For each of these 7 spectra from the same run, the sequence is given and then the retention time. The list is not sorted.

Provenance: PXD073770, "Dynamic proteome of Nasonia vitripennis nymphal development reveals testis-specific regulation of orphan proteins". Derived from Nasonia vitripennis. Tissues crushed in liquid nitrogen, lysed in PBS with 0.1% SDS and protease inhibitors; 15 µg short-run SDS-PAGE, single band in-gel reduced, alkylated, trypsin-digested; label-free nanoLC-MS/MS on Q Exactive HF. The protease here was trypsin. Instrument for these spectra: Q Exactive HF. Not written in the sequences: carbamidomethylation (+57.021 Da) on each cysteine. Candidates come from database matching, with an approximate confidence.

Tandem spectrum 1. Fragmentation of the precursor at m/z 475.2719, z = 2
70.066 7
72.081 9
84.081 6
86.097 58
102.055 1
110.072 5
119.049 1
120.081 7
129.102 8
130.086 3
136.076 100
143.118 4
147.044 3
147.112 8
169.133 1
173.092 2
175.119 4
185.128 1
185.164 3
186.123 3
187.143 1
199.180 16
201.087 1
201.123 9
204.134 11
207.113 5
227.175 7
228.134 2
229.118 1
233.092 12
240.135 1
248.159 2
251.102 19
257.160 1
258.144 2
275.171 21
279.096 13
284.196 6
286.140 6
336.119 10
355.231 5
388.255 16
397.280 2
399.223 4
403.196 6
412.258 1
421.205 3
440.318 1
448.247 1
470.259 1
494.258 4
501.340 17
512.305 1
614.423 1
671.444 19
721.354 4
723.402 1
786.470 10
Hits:
* YDGIILAGK [99%]
Marked peaks: 147.112 y1, 204.134 y2, 275.171 y3, 388.255 y4, 501.340 y5, 614.423 y6, 671.444 y7, 786.470 y8, 279.096 b2, 336.119 b3, 129.102 y1-H2O, 130.086 y1-NH3, 186.123 y2-H2O, 257.160 y3-H2O, 258.144 y3-NH3, 251.102 a2, 185.128 int LA, 199.180 int II-CO, 227.175 int II, 284.196 int GII, 286.140 int DGI, 355.231 int ILAG, 397.280 int GIIL, 399.223 int DGII, 84.081 immonium K-NH3, 86.097 immonium L/I, 136.076 immonium Y
Elution time: 50.1 minutes

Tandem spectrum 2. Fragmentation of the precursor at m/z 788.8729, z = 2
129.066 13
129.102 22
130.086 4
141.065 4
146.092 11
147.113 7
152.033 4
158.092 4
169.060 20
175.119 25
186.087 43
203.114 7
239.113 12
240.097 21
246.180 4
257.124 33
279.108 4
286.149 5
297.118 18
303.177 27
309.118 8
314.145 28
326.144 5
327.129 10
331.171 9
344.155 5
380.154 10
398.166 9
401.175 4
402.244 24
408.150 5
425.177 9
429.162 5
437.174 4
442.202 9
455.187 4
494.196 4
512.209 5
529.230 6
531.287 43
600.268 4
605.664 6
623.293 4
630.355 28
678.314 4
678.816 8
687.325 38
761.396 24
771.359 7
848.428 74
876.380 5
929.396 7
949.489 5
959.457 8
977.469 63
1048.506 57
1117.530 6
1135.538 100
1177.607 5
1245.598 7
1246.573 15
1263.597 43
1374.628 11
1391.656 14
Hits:
* GQQQSAESMVEVQR [99%]
Marked peaks: 175.119 y1, 303.177 y2, 402.244 y3, 531.287 y4, 630.355 y5, 761.396 y6, 848.428 y7, 977.469 y8, 1048.506 y9, 1135.538 y10, 1263.597 y11, 1391.656 y12, 186.087 b2, 314.145 b3, 442.202 b4, 529.230 b5, 600.268 b6, 959.457 y8-H2O, 1117.530 y10-H2O, 1246.573 y11-NH3, 623.293 y11-H2O 2+, 1374.628 y12-NH3, 687.325 y12-H2O 2+, 169.060 b2-NH3, 297.118 b3-NH3, 425.177 b4-NH3, 512.209 b5-NH3, 158.092 a2, 286.149 a3, 257.124 int QQ, 326.144 int QQS-H2O, 344.155 int QQS
Elution time: 34.9 minutes

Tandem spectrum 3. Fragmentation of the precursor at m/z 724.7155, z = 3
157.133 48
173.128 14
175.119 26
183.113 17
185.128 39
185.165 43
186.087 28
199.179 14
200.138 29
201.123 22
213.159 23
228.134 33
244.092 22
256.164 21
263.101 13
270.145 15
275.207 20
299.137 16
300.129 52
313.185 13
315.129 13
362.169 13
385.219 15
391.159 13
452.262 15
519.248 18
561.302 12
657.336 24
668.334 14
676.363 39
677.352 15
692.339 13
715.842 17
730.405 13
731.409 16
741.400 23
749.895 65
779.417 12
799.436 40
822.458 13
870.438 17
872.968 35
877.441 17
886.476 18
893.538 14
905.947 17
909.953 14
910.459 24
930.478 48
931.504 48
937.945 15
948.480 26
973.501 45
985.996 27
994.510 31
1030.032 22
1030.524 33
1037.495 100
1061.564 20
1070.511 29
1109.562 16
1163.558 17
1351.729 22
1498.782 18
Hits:
* LAQDFVFGETNKSEAFLKK [99%]
Marked peaks: 275.207 y2, 822.458 y7, 1351.729 y12, 676.363 y12 2+, 1498.782 y13, 749.895 y13 2+, 799.436 y14 2+, 872.968 y15 2+, 930.478 y16 2+, 994.510 y17 2+, 1030.032 y18 2+, 185.128 b2, 313.185 b3, 985.996 y17-NH3 2+, 157.133 a2, 315.129 int AQD, 362.169 int DFV, 391.159 int QDF
Apparently also in the isolation window: ISSVLAM(ox)GGNLIEK (2+), giving 201.123 b2, 730.405 y7, 877.441 y8, 948.480 y9, 1061.564 y10
Elution time: 58.0 minutes

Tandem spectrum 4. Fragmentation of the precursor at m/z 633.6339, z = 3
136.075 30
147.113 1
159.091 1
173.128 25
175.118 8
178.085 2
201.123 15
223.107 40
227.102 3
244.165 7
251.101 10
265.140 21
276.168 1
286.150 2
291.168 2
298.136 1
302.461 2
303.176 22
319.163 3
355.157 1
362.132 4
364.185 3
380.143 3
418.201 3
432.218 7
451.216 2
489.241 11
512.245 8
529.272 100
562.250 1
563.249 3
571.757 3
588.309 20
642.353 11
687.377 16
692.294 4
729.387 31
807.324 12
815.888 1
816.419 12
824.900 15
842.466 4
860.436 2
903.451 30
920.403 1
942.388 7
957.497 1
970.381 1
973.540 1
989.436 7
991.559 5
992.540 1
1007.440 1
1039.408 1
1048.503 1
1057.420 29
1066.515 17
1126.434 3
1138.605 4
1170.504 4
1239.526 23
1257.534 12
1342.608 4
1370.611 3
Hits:
* SYSGREFDDLSIPEQR [99%]
Marked peaks: 175.118 y1, 303.176 y2, 432.218 y3, 529.272 y4, 265.140 y4 2+, 642.353 y5, 729.387 y6, 842.466 y7, 957.497 y8, 824.900 y14 2+, 251.101 b2, 942.388 b8, 1057.420 b9, 1170.504 b10, 1257.534 b11, 1370.611 b12, 286.150 y2-NH3, 512.245 y4-NH3, 815.888 y14-H2O 2+, 1039.408 b9-H2O, 1239.526 b11-H2O, 223.107 a2, 173.128 int LS-CO, 201.123 int LS, 227.102 int PE, 136.075 immonium Y
Elution time: 53.4 minutes

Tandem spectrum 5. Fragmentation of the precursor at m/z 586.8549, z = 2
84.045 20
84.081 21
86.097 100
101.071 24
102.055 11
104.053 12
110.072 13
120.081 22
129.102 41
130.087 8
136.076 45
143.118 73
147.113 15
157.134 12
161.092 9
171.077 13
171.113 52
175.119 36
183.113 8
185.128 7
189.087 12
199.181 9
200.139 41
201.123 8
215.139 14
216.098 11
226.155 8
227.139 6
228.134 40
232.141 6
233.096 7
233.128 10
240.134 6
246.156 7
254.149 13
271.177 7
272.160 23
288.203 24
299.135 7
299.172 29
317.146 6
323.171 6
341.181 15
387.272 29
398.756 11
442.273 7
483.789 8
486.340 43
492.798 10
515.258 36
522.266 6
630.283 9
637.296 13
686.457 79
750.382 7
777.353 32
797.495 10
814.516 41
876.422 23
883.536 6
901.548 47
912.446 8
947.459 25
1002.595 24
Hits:
* GLTSQTVVVLR [99%]
Marked peaks: 175.119 y1, 288.203 y2, 387.272 y3, 486.340 y4, 686.457 y6, 814.516 y7, 901.548 y8, 1002.595 y9, 171.113 b2, 272.160 b3, 271.177 y2-NH3, 797.495 y7-NH3, 398.756 y7-H2O 2+, 883.536 y8-H2O, 442.273 y8-H2O 2+, 492.798 y9-H2O 2+, 254.149 b3-H2O, 341.181 b4-H2O, 143.118 a2, 161.092 int TS-CO, 171.077 int TS-H2O, 183.113 int TV-H2O, 189.087 int TS, 201.123 int TV, 215.139 int LT, 216.098 int SQ, 299.135 int TSQ-H2O, 317.146 int TSQ, 84.045 immonium Q-NH3, 86.097 immonium L/I, 101.071 immonium Q
Apparently also in the isolation window: NLAVFDGPEGR (2+), giving 228.134 b2, 232.141 y2, 299.172 b3, 515.258 y5, 630.283 y6, 777.353 y7, 876.422 y8, 947.459 y9
Elution time: 53.1 minutes

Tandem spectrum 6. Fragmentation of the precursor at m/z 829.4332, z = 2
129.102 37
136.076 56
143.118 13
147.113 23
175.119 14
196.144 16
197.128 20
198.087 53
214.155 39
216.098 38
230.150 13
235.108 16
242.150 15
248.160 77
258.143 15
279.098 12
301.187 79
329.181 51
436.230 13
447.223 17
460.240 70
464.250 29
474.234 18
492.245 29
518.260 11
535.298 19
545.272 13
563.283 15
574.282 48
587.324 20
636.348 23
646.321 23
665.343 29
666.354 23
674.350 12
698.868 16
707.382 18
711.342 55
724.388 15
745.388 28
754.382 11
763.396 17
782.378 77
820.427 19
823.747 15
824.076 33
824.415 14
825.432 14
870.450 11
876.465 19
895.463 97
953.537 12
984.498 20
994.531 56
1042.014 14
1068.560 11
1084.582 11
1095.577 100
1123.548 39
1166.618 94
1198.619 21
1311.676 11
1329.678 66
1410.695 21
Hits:
* ASGLYATVIAHNPDTK [99%]
Marked peaks: 147.113 y1, 248.160 y2, 460.240 y4, 574.282 y5, 711.342 y6, 782.378 y7, 895.463 y8, 994.531 y9, 1095.577 y10, 1166.618 y11, 1329.678 y12, 665.343 y12 2+, 216.098 b3, 329.181 b4, 492.245 b5, 563.283 b6, 763.396 b8, 1084.582 b11, 1198.619 b12, 1410.695 b14, 129.102 y1-H2O, 230.150 y2-H2O, 1311.676 y12-H2O, 198.087 b3-H2O, 474.234 b5-H2O, 545.272 b6-H2O, 646.321 b7-H2O, 745.388 b8-H2O, 301.187 a4, 464.250 a5, 820.427 parent-H2O 2+, 235.108 int YA, 258.143 int SGL, 436.230 int IAHN, 136.076 immonium Y
Elution time: 45.8 minutes

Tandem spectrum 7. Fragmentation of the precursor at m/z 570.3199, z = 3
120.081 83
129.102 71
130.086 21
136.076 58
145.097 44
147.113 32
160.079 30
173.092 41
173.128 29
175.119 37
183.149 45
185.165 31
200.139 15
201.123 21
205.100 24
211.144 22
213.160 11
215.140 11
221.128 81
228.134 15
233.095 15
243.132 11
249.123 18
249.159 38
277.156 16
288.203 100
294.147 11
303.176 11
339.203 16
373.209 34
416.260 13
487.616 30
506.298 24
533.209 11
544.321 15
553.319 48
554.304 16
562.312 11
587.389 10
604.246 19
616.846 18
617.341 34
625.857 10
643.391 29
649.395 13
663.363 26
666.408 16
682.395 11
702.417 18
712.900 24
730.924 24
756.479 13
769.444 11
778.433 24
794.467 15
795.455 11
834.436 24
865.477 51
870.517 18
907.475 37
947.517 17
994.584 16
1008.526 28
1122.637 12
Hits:
* TFPLQQSLQIHIQR [99%]
Marked peaks: 175.119 y1, 303.176 y2, 416.260 y3, 553.319 y4, 666.408 y5, 794.467 y6, 994.584 y8, 1122.637 y9, 625.857 y10 2+, 682.395 y11 2+, 730.924 y12 2+, 487.616 y12 3+, 249.123 b2, 616.846 y10-H2O 2+, 617.341 y10-NH3 2+, 795.455 y13-H2O 2+, 221.128 a2, 339.203 int PLQ, 120.081 immonium F
Elution time: 65.5 minutes